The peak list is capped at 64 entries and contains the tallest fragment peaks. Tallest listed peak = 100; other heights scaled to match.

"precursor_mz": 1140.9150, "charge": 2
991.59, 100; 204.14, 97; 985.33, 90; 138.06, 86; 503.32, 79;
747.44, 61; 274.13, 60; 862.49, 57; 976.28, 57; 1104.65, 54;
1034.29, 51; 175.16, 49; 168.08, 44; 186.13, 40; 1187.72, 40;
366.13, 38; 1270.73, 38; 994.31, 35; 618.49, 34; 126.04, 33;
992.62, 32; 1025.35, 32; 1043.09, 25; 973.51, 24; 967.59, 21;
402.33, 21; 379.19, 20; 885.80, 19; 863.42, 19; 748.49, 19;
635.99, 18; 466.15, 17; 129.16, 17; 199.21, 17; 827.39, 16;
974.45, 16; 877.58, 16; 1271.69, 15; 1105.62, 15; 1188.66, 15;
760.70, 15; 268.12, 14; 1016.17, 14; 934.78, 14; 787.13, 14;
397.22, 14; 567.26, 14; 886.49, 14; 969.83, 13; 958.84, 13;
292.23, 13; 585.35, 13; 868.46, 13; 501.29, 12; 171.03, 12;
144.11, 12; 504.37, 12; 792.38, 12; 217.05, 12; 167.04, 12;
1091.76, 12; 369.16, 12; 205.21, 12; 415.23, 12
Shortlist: no confident match
Observed mass: 2279.815 Da

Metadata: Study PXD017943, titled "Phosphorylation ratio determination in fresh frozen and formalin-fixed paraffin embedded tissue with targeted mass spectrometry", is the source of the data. Species sampled: Homo sapiens. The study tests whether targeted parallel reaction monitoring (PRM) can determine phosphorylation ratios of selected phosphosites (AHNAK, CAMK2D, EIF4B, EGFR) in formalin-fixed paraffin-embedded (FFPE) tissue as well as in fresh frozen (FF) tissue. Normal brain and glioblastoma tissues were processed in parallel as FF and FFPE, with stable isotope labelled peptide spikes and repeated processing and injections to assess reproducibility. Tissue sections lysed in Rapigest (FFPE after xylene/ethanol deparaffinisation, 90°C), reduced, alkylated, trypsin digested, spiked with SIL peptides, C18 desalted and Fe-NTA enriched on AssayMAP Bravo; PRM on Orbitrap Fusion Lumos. The sample: material: fresh frozen brain tissue; clinical group: normal brain. The data come from Orbitrap Fusion Lumos. The fragment scans are low resolution (about ±0.5 m/z).